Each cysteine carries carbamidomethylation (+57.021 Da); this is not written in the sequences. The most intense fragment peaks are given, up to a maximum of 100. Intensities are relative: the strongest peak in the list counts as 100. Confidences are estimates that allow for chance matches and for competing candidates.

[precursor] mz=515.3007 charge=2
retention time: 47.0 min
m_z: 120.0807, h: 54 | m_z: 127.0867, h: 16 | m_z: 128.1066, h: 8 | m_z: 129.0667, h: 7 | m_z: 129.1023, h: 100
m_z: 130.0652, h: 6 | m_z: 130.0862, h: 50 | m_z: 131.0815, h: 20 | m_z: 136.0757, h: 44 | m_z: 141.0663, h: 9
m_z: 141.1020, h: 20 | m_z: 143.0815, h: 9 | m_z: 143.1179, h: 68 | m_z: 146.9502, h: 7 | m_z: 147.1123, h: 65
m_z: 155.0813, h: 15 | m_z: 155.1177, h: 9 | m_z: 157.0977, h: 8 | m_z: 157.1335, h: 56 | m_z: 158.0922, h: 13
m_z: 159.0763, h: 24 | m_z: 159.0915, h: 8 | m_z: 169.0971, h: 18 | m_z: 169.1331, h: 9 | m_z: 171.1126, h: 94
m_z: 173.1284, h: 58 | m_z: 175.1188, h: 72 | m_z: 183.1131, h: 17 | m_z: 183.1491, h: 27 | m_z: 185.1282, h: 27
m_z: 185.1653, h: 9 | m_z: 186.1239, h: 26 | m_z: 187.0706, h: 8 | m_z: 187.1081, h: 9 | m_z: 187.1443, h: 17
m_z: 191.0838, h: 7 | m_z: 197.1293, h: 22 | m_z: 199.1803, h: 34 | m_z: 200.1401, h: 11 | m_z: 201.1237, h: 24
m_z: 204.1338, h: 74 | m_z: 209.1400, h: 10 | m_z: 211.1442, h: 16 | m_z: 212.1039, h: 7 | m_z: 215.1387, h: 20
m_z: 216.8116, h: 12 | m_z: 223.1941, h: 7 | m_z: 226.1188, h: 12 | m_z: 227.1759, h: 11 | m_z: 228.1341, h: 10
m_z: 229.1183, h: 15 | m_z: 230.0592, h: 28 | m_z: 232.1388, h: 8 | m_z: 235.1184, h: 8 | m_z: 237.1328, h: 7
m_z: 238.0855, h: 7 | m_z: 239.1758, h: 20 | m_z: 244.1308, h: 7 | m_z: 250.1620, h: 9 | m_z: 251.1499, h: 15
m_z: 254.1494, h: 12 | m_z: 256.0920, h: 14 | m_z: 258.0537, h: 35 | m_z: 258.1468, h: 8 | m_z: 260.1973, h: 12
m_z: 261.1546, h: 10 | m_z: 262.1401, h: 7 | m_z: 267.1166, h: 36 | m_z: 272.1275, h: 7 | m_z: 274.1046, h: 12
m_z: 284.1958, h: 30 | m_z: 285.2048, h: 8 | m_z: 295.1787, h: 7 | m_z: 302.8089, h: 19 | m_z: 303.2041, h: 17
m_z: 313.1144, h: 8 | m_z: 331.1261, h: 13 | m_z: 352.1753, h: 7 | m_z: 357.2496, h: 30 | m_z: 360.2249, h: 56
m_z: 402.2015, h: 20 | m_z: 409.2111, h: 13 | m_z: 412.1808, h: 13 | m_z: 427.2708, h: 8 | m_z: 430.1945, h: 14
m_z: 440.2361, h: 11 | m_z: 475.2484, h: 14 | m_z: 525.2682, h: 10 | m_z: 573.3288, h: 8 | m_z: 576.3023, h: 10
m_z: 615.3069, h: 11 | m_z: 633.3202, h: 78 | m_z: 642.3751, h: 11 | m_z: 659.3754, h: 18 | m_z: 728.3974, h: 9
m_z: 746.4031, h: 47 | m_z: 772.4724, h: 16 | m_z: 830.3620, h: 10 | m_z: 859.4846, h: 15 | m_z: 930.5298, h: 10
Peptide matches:
1. VAILGTN(deam)GVGK - 0.99
Mods: deamidation on N7
Share of listed intensity explained: 39%
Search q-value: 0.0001
From protein: Probable ATP-binding protein YbiT (PMI1257, B4ETY7)
Neutral mass: 1028.587 Da
Residues whose order the peaks leave open: none
Fragment annotation:
129.1023: y1-H2O
130.0862: y1-NH3
143.1179: a2
147.1123: y1
171.1126: b2
186.1239: y2-H2O
187.1081: y2-NH3
204.1338: y2
256.0920: GTN(deam)-H2O internal
274.1046: GTN(deam) internal
284.1958: b3
303.2041: y3
331.1261: GTN(deam)G internal
360.2249: y4
475.2484: y5
576.3023: y6
615.3069: y7-H2O
633.3202: y7
728.3974: y8-H2O
746.4031: y8
859.4846: y9
930.5298: y10

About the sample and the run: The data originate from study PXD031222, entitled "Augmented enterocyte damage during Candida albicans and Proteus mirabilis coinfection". Organisms in this study: Candida albicans and Proteus mirabilis HI4320. Recorded for this sample: strain: HI4320; medium: KBM cell culture medium; treatment: none (unconditioned medium); time: 5 h. Digestion was done with trypsin. Mass spectrometer used: Q Exactive HF.